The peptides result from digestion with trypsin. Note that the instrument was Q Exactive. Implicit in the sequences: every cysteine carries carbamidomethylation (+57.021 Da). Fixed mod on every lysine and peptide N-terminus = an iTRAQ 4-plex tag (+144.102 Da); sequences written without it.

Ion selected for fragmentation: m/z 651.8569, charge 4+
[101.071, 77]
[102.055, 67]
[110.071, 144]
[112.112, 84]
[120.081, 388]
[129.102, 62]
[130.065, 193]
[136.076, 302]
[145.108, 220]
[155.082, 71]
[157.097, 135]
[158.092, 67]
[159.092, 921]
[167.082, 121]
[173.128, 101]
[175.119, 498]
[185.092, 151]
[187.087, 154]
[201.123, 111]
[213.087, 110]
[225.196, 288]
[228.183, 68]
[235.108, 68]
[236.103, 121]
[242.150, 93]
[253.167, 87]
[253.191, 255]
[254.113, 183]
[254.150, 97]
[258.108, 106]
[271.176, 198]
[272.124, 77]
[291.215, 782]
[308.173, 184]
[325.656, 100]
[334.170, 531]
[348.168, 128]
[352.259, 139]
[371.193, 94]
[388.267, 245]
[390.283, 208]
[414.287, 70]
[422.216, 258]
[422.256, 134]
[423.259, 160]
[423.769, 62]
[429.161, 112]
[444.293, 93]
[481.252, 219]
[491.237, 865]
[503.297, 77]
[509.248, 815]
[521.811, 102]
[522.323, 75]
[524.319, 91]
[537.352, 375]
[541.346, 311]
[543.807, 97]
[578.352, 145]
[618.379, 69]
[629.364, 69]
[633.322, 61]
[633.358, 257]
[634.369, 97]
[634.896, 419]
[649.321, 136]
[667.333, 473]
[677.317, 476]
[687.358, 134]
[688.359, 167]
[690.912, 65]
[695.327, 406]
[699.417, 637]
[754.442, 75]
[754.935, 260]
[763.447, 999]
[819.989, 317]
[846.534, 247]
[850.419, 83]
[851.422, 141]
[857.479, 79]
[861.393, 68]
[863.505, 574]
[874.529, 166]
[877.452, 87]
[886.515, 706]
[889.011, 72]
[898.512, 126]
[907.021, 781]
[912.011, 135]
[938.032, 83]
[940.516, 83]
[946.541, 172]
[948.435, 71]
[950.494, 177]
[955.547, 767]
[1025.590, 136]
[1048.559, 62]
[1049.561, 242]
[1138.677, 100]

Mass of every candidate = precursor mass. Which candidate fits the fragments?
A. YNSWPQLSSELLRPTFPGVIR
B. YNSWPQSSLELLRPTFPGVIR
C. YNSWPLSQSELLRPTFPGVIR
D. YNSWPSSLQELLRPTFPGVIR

YNSWPSSLQELLRPTFPGVIR, option D. Matches among the b and y ions: 15 for A, 15 for B, 15 for C and 18 for D.

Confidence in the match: firm
Ions assigned: imm Q at 101.071, imm E at 102.055, imm F at 120.081, int(GV-28) at 129.102, imm Y at 136.076, whole tag at 145.108, int(PG) at 155.082, int(GV) at 157.097, y1-17 at 158.092, imm W at 159.092, int(PS-18) at 167.082, int(SL-28) at 173.128, y1 at 175.119, int(PS) at 185.092, int(SL) at 201.123, int(LQ) at 242.150, int(PSS-18) at 254.113, int(PGV) at 254.150, int(QE) at 258.108, y5^2 at 271.176, int(PSS) at 272.124, b1 at 308.173, int(LQE) at 371.193, b2 at 422.216, y4 at 444.293, a3 at 481.252, b3-18 at 491.237, b3 at 509.248, y9^2 at 521.811, y5-17 at 524.319, y5 at 541.346, y10^2 at 578.352, y11^2 at 634.896, a4 at 667.333, b4-18 at 677.317, b4 at 695.327, y12^2 at 699.417, y13-18^2 at 754.442, y13-17^2 at 754.935, y13^2 at 763.447, y14^2 at 819.989, y15^2 at 863.505, y8 at 886.515, y16-17^2 at 898.512, y16^2 at 907.021, y17-18^2 at 946.541, b7-18 at 948.435, b15-17^2 at 950.494, y17^2 at 955.547, y9-17 at 1025.590, y10-17 at 1138.677